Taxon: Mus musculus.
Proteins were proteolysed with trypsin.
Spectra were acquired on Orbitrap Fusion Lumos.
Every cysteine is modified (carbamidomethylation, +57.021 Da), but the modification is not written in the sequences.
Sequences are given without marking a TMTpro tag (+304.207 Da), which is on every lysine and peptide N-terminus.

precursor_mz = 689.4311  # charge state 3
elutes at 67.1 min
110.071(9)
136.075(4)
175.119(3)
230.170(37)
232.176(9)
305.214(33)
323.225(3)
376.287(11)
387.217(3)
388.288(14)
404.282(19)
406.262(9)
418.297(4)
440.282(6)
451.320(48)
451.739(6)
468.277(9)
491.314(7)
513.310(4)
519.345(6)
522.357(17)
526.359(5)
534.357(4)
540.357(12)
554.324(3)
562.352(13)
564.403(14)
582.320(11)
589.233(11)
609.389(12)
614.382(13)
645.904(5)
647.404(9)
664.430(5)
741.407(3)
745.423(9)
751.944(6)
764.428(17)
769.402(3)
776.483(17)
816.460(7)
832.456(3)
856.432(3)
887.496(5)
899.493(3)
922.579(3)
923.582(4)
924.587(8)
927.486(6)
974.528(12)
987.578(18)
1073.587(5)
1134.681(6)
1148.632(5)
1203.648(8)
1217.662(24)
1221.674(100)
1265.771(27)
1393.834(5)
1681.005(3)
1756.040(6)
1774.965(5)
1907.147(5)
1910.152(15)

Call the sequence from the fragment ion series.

The neutral mass is 2065.271 Da for the 3+ precursor at m/z 689.4311.

For the y series, read from the C-terminus and start from water plus a proton (19.018):
y1 451.320: +432.302 = K(+304.21)
y2 564.403: +113.083 = L/I
y4 776.483: +212.080 = a mass that would fit D + P
y6 987.578: +211.095 = a mass that would fit N + P
Mass difference, last y ion to MH+: 1078.70 = unidentified residues

b series from the N-terminal end, starting value H+ (1.007):
b1 406.262: +405.255 = T with the terminal +304.21
b2 519.345: +113.083 = L/I
b3 647.404: +128.059 = Q

Joining the ladders at b 647.404 and y 987.578: 432.30 = K(+304.21)

What the steps support is TLQK[gap 211.095][gap 212.080]LK; they leave the rest open. Any L could be I.

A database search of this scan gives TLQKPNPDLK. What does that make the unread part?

211.095 = PN (calculated 211.096)
212.080 = PD (calculated 212.080)
The whole peptide comes to 2065.272 Da, against 2065.271 measured.

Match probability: 0.99
Ion assignments: intact tag = 305.214; b1 = 406.262; y1 = 451.320; b2 = 519.345; b4^2 = 540.357; y2 = 564.403; b6^2 = 645.904; b3 = 647.404; b8^2 = 751.944; y4 = 776.483; y6 = 987.578